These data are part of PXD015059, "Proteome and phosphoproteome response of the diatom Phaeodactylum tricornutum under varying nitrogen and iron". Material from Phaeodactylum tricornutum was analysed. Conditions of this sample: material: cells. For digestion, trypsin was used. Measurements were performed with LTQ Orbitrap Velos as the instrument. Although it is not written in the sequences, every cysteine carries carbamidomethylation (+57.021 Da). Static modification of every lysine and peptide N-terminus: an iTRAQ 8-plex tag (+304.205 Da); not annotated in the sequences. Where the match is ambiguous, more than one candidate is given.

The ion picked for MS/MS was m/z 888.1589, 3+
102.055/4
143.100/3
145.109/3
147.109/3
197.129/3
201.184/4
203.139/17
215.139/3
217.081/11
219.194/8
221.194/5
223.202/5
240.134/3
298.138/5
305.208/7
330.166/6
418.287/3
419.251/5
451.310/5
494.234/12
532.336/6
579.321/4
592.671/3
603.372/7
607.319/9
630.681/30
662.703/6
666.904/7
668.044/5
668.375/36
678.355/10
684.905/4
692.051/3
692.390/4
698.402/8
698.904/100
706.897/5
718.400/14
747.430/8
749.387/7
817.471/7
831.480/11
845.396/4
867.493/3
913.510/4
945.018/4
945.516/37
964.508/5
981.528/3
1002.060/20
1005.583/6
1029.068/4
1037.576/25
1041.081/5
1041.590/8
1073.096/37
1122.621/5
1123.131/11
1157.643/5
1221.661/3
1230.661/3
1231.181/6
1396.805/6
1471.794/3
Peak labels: b7^2 at 698.904 | b12^2 at 945.516 | b15^2 at 1073.096 | b14^2 at 1037.576 | b13^2 at 1002.060 | y2 at 203.139 | b4 at 718.400 | PPANN internal at 494.234 | b10^2 at 831.480 | b16^2 13C at 1123.131 | SE internal at 217.081 | PPANNL internal at 607.319 | b8^2 at 747.430 | b5 at 817.471 | b3 at 603.372 | b2 at 532.336 | SEI internal at 330.166 | b7 at 1396.805 | b16^2 at 1122.621 | b1 at 419.251 | b17-NH3^2 at 1157.643 | b6 at 964.508 | Imm-E at 102.055 | b14-NH3^2 at 1029.068 | b18-H2O^2 at 1221.661 | b18^2 at 1230.661
Top candidate: NIADVM(+15.99)KPPANNLAAVSEIA - almost certain, 99%
Modifications: oxidation on M6; Precursor error: -2.7 ppm; Share of listed intensity explained: 61%; Bond coverage: 15 of 19; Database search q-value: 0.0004; From protein: Uncharacterized protein (PTTT1_LOCUS39335, A0A8J9X6U3); Taxon: Phaeodactylum tricornutum; Neutral mass: 2661.455 Da